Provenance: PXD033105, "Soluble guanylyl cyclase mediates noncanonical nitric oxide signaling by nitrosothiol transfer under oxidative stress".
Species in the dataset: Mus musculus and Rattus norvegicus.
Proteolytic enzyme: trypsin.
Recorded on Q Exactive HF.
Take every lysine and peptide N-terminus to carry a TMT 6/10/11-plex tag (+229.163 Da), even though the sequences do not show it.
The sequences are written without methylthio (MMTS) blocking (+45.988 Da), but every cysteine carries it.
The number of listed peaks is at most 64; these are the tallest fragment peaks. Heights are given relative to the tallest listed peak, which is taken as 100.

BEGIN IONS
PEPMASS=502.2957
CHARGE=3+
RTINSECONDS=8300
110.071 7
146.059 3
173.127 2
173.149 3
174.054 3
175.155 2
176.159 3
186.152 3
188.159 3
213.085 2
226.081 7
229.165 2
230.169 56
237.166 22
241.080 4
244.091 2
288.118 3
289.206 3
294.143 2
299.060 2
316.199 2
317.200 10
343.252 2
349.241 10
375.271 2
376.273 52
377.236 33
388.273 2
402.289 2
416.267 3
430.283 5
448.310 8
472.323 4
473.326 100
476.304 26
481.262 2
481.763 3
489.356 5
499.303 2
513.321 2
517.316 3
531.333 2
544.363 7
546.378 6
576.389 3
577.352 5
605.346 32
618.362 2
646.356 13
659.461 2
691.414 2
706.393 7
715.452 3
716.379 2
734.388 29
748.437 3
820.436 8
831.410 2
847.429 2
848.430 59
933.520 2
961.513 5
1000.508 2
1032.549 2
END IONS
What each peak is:
376.273: y1
473.326: y2
237.166: y2^2+
544.363: y3
377.236: b1
476.304: b2
605.346: b3
734.388: b4
848.430: b5
961.513: b6
1032.549: b7
716.379: b4-H2O
831.410: b5-NH3
349.241: a1
448.310: a2
577.352: a3
706.393: a4
820.436: a5
933.520: a6
226.081: internal-EN-H2O
244.091: internal-EN
230.169: whole tag
Peptide call: FVQ(+0.98)ENLAPK (prob. 0.99)
Mods: deamidation on Q3
Formula: C64[13C]8H115N13[15N]2O19
Precursor mass error: -3.3 ppm
Intensity explained: 78%
Backbone bonds with an ion: 8 of 8
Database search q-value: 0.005
Protein: Isovaleryl-CoA dehydrogenase, mitochondrial (Ivd, P12007)
Location: 57-65
Species: Rattus norvegicus